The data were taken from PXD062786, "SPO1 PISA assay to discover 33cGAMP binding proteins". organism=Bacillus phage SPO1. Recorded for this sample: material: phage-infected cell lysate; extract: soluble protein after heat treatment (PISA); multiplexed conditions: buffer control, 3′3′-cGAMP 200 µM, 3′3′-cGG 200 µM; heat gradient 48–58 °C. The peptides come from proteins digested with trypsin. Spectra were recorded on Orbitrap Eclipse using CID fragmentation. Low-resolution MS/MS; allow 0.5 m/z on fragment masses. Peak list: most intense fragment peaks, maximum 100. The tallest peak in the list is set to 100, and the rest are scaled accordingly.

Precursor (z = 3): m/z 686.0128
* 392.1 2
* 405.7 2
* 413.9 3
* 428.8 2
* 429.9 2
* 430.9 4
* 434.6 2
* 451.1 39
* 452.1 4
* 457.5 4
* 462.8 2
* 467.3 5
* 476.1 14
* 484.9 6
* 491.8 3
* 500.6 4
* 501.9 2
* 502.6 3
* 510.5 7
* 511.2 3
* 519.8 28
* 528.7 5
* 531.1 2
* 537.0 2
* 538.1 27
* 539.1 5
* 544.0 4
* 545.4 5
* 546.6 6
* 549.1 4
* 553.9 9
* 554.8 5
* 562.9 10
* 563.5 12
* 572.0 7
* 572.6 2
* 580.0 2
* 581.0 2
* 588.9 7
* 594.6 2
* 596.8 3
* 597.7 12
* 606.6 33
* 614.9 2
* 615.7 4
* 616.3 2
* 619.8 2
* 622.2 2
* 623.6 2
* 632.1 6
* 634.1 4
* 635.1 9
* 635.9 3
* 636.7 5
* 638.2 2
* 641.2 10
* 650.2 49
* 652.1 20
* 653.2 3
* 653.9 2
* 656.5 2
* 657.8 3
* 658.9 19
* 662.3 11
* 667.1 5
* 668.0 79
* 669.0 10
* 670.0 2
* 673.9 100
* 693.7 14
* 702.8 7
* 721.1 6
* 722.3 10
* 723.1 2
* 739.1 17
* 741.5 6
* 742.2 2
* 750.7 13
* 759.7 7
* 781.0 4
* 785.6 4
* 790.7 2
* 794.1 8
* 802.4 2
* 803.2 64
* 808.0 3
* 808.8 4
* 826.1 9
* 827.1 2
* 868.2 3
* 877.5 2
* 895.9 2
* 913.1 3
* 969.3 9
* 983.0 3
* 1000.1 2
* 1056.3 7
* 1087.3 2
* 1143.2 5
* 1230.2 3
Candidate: [+304.2071]-SSTSNSTSSSSSNSK[+304.2071]
Estimated probability: 99%
Close rivals: none
Monoisotopic mass: 2055.0213 Da | Precursor mass error: -2.3 ppm | Matched intensity: 45% | Backbone bonds with an ion: 10 of 14 | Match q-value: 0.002 | Neutral mass: 2055.017 Da | Specificity: one end was not made by the enzyme | Residues whose order the peaks leave open: S2-T3, N5-S6
Fragment ions:
ion	m/z
b1	392.1
y1	451.1
y1 iso1	452.1
b7-H2O++	476.1
y7++	500.6
b8-H2O++	519.8
y2	538.1
y2 iso1	539.1
b3	580.0
b10-H2O++	606.6
y3-NH3	635.1
b11-H2O++	650.2
y3	652.1
y3 iso1	653.2
b4	667.1
b12-H2O++	693.7
y4-NH3	722.3
y4-NH3 iso1	723.1
y4 or y12++	739.1
b13-H2O++	750.7
b14++	803.2
y5	826.1
y5 iso1	827.1
b6	868.2
b7	969.3
b8	1056.3
y8	1087.3